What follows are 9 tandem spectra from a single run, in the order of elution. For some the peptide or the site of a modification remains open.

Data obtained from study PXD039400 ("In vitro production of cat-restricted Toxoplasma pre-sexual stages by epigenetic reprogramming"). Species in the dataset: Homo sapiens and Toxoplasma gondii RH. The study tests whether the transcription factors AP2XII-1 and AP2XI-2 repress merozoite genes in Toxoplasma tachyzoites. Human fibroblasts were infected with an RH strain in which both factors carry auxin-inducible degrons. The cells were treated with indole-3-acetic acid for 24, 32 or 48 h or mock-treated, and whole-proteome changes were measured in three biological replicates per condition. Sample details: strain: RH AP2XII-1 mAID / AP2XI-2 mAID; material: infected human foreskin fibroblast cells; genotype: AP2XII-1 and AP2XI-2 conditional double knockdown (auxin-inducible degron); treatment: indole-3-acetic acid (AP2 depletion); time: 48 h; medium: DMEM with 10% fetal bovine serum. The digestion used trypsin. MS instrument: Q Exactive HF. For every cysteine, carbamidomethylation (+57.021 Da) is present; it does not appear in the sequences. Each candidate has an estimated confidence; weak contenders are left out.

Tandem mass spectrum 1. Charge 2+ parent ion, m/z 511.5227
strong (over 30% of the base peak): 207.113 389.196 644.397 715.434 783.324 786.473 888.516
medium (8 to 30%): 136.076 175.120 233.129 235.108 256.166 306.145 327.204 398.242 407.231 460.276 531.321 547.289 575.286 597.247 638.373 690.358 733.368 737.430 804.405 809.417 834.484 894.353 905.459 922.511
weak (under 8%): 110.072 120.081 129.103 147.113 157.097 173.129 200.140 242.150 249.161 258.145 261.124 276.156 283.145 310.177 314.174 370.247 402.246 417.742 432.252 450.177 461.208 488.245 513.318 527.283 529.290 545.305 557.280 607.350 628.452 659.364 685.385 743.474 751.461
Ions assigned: -
Best candidate: none found

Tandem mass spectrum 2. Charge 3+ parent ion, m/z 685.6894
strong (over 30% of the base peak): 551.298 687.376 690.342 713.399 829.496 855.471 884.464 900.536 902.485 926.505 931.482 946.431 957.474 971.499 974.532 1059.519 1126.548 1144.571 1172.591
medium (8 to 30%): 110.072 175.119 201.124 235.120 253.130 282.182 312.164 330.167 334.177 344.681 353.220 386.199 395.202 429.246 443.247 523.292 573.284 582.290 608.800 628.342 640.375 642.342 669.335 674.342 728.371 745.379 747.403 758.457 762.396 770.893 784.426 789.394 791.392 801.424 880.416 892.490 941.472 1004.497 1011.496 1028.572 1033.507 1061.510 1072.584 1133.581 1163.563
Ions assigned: -
Best candidate: no reliable match

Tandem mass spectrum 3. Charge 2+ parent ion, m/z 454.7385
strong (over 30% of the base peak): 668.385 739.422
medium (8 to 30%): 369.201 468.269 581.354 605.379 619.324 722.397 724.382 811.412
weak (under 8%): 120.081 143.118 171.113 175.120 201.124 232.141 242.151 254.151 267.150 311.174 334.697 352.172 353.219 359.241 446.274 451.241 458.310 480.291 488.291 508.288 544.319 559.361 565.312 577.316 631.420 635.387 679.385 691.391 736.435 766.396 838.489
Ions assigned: 175.12: y(1), 359.24: y(3), 458.31: y(4), 605.38: y(5), 120.08: Imm-F
Best candidate: DGMFVALR (prob. 0.85); another sequence or form (prob. 0.15)
Modified residues: none
Organism: Toxoplasma gondii

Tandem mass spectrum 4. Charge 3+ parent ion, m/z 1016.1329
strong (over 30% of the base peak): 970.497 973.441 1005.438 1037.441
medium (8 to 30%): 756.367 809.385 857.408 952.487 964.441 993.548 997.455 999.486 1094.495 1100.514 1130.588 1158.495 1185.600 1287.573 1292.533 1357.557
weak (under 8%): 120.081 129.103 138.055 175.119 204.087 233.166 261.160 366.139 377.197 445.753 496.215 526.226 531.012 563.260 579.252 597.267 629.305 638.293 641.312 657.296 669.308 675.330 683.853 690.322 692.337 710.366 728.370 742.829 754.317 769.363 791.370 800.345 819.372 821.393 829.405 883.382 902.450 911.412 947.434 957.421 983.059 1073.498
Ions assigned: -
Best candidate: no reliable match

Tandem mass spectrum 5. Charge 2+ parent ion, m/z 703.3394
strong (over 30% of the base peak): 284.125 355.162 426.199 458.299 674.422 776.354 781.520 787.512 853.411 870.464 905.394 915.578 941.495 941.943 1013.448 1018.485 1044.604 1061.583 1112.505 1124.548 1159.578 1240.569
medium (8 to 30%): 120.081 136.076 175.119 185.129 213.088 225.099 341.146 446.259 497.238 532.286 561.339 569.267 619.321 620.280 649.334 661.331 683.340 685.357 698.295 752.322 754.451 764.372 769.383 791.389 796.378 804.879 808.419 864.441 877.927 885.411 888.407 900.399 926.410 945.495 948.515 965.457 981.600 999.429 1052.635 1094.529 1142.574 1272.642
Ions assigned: -
Best candidate: no reliable match

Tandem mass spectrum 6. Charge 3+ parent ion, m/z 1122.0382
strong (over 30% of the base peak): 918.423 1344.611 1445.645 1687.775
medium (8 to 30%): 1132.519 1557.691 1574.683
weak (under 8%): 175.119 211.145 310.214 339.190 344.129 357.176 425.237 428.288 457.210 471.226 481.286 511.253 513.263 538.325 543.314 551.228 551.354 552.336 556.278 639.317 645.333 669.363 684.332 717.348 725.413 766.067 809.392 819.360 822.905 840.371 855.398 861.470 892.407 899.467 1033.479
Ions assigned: -
Best candidate: none found
Seems to contain ions of: DMPLVLETPDVDNSGPAMWR (2+), giving 175.12: y(1), 344.13: b(3), 457.21: b(4), 556.28: b(5), 669.36: b(6), 717.35: y(6), 918.42: y(8), 1132.52: y(10), 1445.65: y(13), 1574.68: y(14), 1687.78: y(15)

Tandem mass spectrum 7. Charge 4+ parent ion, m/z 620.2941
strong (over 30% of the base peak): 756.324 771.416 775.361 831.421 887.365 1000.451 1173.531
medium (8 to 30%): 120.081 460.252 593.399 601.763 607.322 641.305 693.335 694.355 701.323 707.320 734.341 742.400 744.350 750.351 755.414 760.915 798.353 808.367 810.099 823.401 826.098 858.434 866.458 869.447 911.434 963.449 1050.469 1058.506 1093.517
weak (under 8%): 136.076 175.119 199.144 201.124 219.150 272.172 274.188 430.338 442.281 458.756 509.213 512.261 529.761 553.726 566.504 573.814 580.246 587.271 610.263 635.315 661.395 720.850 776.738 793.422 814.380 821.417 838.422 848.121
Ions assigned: 175.12: y(1), 512.26: y(4), 641.31: y(5), 756.32: y(6), 887.37: y(7), 1000.45: y(8), 136.08: Imm-Y
Best candidate: ESLSDADLDKYAAVIMDEAHER (prob. 0.90)
Modified residues: none
Organism: Toxoplasma gondii

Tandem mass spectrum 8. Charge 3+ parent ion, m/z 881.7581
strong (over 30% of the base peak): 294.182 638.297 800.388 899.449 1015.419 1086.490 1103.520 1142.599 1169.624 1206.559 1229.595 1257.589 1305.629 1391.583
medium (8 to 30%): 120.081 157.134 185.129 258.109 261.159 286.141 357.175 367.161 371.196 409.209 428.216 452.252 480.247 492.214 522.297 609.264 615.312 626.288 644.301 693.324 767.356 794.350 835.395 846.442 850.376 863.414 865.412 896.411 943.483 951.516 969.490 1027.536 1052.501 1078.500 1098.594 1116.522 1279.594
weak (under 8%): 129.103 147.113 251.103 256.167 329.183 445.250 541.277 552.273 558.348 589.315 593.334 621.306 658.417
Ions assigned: -
Best candidate: unassigned

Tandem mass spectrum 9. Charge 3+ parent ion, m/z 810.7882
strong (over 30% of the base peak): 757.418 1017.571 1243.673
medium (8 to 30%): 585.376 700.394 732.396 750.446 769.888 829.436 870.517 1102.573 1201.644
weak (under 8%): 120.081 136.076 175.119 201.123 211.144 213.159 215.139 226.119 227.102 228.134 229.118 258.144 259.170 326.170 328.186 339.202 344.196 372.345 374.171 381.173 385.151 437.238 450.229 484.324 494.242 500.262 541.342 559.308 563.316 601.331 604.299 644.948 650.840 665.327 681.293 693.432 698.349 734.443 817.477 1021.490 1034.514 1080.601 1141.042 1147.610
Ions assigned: -
Best candidate: unidentified
Seems to contain ions of: QQPLLLGPPEIPEFLGDTPLVR (3+), giving 175.12: y(1), 484.32: y(4), 585.38: y(5), 693.43: b(6), 700.39: y(6), 750.45: b(7), 757.42: y(7), 1017.57: y(9), 1243.67: y(11)